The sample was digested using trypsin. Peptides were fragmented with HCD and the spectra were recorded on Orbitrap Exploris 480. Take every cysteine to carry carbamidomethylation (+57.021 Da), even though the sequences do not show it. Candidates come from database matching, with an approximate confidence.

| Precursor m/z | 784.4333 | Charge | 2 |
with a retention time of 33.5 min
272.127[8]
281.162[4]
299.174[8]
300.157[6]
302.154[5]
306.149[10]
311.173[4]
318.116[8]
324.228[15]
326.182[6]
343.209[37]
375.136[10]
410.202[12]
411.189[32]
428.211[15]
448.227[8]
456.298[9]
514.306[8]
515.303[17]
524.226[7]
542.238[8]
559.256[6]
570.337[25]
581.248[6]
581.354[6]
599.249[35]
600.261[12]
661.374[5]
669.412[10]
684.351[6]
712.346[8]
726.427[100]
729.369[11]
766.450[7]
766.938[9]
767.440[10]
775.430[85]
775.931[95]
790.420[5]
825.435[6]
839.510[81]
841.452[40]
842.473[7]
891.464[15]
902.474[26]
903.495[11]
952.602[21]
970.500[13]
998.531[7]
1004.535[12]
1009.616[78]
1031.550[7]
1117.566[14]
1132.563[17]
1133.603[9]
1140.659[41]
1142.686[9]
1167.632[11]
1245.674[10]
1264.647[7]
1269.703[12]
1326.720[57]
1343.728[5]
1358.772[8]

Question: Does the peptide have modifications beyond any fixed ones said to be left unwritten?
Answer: No modifications to list.

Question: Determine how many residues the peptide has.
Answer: A total of 15 residues.

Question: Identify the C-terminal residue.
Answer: Arginine, R.

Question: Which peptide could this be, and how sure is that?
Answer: QLGEMGLLGVNLPAR, high

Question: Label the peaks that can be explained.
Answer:
  343.209 y(3)
  456.298 y(4)
  570.337 y(5)
  669.412 y(6)
  726.427 y(7)
  839.510 y(8)
  952.602 y(9)
  1009.616 y(10)
  1140.659 y(11)
  1269.703 y(12)
  1326.720 y(13)
  299.174 b(3)
  428.211 b(4)
  559.256 b(5)
  729.369 b(7)
  998.531 b(10)
  326.182 y(3)-NH3
  281.162 b(3)-H2O
  410.202 b(4)-H2O
  411.189 b(4)-NH3
  599.249 b(6)-NH3
  775.430 precursor-H2O^2+
  775.931 precursor-NH3^2+
  300.157 int(LGE)
  302.154 int(MGL)
  375.136 int(GEMG)

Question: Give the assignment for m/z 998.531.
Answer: The peak at m/z 998.531 is assigned to b(10), which represents the first 10 residues (QLGEMGLLGV), charge 1+.